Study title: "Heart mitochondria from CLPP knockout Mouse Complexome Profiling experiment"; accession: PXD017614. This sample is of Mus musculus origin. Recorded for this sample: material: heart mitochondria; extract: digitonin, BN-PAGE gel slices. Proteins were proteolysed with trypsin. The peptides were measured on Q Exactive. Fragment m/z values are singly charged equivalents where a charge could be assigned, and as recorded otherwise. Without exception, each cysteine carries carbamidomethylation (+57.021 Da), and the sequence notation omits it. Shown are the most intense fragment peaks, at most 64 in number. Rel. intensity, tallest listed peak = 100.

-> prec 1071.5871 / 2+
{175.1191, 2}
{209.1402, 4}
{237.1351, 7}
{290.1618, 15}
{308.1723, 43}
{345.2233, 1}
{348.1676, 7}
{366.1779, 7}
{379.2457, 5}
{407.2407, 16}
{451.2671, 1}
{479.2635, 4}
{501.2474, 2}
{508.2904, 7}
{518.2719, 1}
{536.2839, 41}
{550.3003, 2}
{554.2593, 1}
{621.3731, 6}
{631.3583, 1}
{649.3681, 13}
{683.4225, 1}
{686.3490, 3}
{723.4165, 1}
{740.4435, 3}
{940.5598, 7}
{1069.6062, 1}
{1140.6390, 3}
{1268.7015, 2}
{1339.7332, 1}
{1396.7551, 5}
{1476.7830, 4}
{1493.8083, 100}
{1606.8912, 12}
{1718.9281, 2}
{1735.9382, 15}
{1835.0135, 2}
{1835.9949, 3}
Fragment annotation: 175.1191 (y1) | 209.1402 (int HV-CO) | 237.1351 (int HV) | 290.1618 (b3-H2O) | 308.1723 (b3) | 345.2233 (y3) | 348.1676 (int HVE-H2O) | 366.1779 (int HVE) | 379.2457 (a4) | 407.2407 (b4) | 479.2635 (int IHVE) | 508.2904 (a5) | 518.2719 (b5-H2O) | 536.2839 (b5) | 554.2593 (int PGAQAE) | 621.3731 (a6) | 631.3583 (b6-H2O) | 649.3681 (b6) | 683.4225 (y6) | 723.4165 (y7-NH3) | 740.4435 (y7) | 940.5598 (y9) | 1069.6062 (y10) | 1140.6390 (y11) | 1268.7015 (y12) | 1339.7332 (y13) | 1396.7551 (y14) | 1476.7830 (y15-NH3) | 1493.8083 (y15) | 1606.8912 (y16) | 1735.9382 (y17) | 1835.0135 (y18)
Assignment: GIHVEIPGAQAESLGPLQVAR
Chance of being right: 99%
Molecular formula: C94H156N28O29; Monoisotopic mass: 2141.1593 Da; Matched intensity: 96%; Measured neutral mass: 2141.160 Da